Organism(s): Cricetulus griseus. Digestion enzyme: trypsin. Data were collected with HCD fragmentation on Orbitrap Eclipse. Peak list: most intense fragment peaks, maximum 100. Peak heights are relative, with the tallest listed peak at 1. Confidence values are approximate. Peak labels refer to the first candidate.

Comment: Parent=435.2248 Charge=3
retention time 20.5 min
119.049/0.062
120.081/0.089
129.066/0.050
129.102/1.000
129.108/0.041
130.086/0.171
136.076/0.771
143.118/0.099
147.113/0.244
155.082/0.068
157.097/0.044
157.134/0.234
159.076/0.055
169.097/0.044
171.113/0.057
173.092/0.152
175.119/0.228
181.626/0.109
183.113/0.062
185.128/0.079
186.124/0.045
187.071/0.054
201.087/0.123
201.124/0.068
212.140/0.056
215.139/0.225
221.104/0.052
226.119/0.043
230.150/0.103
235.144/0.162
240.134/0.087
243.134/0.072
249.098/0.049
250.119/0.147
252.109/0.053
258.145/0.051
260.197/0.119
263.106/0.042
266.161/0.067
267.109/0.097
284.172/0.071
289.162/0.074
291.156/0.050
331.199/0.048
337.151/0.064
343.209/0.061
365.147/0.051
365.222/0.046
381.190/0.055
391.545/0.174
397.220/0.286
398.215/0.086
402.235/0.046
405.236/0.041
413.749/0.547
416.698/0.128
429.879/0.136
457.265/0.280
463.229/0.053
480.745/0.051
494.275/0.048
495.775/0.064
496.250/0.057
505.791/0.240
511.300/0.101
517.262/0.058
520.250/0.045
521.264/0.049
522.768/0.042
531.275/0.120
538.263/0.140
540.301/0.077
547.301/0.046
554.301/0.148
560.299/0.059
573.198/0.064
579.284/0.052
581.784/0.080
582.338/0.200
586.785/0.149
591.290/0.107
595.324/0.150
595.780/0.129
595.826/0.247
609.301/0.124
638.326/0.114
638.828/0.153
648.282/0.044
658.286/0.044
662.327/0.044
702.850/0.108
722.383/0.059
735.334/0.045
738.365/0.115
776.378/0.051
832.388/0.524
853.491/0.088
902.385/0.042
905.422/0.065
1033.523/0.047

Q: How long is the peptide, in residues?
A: 11 residues in total.

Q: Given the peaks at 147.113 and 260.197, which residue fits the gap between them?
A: A difference of 113.084 is observed; it matches leucine or isoleucine (L/I), residue mass 113.084.

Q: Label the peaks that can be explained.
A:
y1 147.113
y2 260.197
y6 735.334
y7 832.388
y7^2 416.698
y8^2 480.745
y9^2 531.275
b2 243.134
b10^2 579.284
y1-H2O 129.102
y1-NH3 130.086
y10-H2O^2 586.785
a2 215.139

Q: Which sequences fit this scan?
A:
  IETKPC(cam)GEELK	near certain
Further peaks fit a co-eluting peptide: ALEHSALAINHK, charge 3, m/z 435.24; its peaks: b2 185.128, y2 284.172, y3 398.215, y4 511.300, b5 538.263, y5 582.338, b6 609.301, b7 722.383, y8 853.491